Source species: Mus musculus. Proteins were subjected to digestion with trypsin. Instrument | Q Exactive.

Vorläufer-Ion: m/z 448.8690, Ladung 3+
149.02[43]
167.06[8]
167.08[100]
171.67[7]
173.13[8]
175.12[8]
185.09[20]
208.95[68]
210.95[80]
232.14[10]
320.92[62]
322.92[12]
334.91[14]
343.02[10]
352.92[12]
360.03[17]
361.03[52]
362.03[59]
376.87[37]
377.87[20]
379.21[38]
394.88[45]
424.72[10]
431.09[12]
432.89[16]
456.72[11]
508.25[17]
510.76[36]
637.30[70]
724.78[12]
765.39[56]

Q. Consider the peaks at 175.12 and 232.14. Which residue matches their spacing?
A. A gap of 57.02 fits glycine (G), residue mass 57.02.

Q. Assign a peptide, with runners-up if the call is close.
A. EMATM[Oxidation]KEEFGR
Certainty: fairly high
Next best: EM[Oxidation]ATMKEEFGR (very low)
The site of the modification is ambiguous.

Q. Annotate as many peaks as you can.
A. 637.30 = y5 | 765.39 = y6 | 379.21 = y3 | 508.25 = y4 | 456.72 = y7^2 | 424.72 = y7-CH4SO^2 | 232.14 = y2 | 175.12 = y1